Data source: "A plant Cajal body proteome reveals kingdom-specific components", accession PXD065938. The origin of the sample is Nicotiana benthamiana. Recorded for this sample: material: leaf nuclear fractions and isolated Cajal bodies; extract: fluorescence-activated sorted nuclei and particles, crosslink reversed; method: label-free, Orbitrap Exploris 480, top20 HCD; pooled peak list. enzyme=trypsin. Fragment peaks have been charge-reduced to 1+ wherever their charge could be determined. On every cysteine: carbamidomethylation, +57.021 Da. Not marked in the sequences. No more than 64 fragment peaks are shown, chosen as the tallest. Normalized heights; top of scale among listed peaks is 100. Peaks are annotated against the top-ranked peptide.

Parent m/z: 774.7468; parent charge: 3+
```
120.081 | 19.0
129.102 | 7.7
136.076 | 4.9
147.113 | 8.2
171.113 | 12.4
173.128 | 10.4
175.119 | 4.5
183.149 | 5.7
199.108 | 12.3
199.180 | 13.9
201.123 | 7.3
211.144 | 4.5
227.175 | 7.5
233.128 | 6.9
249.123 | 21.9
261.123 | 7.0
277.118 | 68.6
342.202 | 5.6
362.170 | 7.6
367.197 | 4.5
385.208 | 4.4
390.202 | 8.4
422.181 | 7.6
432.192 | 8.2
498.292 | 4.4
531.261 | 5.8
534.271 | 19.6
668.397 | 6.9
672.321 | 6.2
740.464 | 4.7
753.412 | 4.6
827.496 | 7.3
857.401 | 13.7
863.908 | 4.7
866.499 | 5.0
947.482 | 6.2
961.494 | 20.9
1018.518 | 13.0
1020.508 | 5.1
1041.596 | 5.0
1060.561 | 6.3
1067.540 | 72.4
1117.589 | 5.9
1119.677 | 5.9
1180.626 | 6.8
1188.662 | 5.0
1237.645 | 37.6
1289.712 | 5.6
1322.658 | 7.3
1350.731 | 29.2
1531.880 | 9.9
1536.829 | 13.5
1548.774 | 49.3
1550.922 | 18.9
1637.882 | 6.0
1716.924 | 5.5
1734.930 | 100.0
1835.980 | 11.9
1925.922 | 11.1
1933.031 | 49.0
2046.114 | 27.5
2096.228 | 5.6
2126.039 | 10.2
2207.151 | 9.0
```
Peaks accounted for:
y1 +R	175.12
y3 +SC	422.18
y5 +HI	672.32
y7 +GQ	857.40
y9 +PI	1067.54
y9++	534.27
y10 +L	1180.63
y11 +G	1237.65
y12 +L	1350.73
y14 +SV	1536.83
y15 +T	1637.88
y16 +P	1734.93
y17 +T	1835.98
y18 +P	1933.03
y19 +L	2046.11
b2 +FE	277.12
b3 +L	390.20
y16-H2O	1716.92
a2	249.12
int(LG)	171.11
int(IS-CO)	173.13
int(LP-CO)	183.15
int(PT)	199.11
int(IS)	201.12
int(LP)	211.14
int(PTSV)	385.21
int(PTSVL)	498.29
F immonium	120.08
Best match: FELPTPTSVLGLPIGQHISCR
Match confidence: secure, 99%
PTMs: only the fixed ones | Chemical formula: C104H168N28O30S | Calculated mass: 2321.2202 Da